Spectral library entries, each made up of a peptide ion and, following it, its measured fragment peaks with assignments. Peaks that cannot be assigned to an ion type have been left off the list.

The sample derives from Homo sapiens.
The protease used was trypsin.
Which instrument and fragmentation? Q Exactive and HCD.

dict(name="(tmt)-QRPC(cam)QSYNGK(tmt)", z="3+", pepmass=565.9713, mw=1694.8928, ms2={
    230.170: (999, "whole tag"),
    547.340: (903, "y3"),
    497.303: (889, "b2-NH3"),
    136.076: (781, "imm. Y"),
    433.297: (709, "y2"),
    376.275: (570, "y1"),
    710.405: (377, "y4"),
    754.386: (371, "b4-NH3"),
    797.437: (352, "y5"),
    560.298: (237, "prec-NH3^3+"),
    493.755: (215, "b6^2+"),
    969.478: (202, "b6-NH3"),
    358.229: (193, "b1"),
    559.967: (186, "prec-H2O^3+"),
    530.314: (184, "y3-NH3"),
    632.307: (177, "b8^2+"),
    882.447: (159, "b5-NH3"),
    306.195: (159, "b3^2+"),
    297.681: (143, "b3-NH3^2+"),
    1182.570: (136, "y8"),
    514.329: (133, "b2")
})
Confidence: 0.99

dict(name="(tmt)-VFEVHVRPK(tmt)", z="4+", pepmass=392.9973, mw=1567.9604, ms2={
    230.170: (999, "whole tag"),
    329.238: (854, "b1"),
    605.349: (716, "b3"),
    476.307: (711, "b2"),
    433.281: (660, "y5^2+"),
    364.752: (560, "y4^2+"),
    473.328: (538, "y2"),
    120.081: (399, "imm. F"),
    301.244: (359, "a1"),
    289.190: (320, "y5^3+"),
    577.355: (254, "a3"),
    482.815: (226, "y6^2+"),
    376.275: (198, "y1"),
    237.134: (196, "int VH"),
    209.140: (146, "int VH-CO"),
    612.403: (126, "y3-NH3"),
    448.312: (123, "a2"),
    704.416: (92, "b4"),
    424.769: (88, "y5-NH3^2+"),
    620.871: (88, "y8^2+"),
    547.336: (74, "y7^2+"),
    256.176: (52, "int VR"),
    538.331: (50, "y7-H2O^2+"),
    315.218: (48, "y3^2+"),
    322.214: (41, "y6^3+"),
    306.704: (40, "y3-NH3^2+")
})
Confidence: 0.99

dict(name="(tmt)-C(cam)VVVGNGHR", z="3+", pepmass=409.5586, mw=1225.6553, ms2={
    390.201: (999, "b1"),
    489.270: (975, "b2"),
    540.264: (536, "y5"),
    175.119: (459, "y1"),
    588.338: (457, "b3"),
    230.170: (414, "whole tag"),
    639.332: (368, "y6"),
    461.275: (312, "a2"),
    362.206: (189, "a1"),
    369.200: (116, "y3"),
    158.092: (116, "y1-NH3"),
    523.238: (114, "y5-NH3"),
    483.243: (111, "y4"),
    560.341: (103, "a3"),
    366.152: (69, "int GNGH"),
    312.178: (60, "y2"),
    622.307: (60, "y6-NH3"),
    195.088: (50, "int GH"),
    167.093: (44, "int GH-CO"),
    466.217: (44, "y4-NH3"),
    352.173: (43, "y3-NH3")
})
Confidence: 0.99

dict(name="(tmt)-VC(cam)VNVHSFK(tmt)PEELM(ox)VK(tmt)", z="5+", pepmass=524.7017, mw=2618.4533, ms2={
    230.170: (999, "whole tag"),
    702.381: (781, "b4"),
    489.270: (689, "b2"),
    376.276: (592, "y1"),
    801.450: (393, "b5"),
    588.339: (391, "b3"),
    329.239: (361, "b1"),
    592.366: (297, "int SFK(tmt)"),
    510.628: (190, "b9^3+"),
    1026.607: (180, "y7-CH4SO"),
    475.345: (179, "y2"),
    457.334: (160, "y2-H2O"),
    773.454: (132, "a5"),
    301.244: (120, "a1"),
    227.103: (113, "int PE"),
    560.343: (113, "a3"),
    225.098: (111, "int HS"),
    629.007: (107, "b12^3+"),
    356.145: (106, "int PEE"),
    671.468: (103, "y4-CH4SO")
})
Confidence: 0.90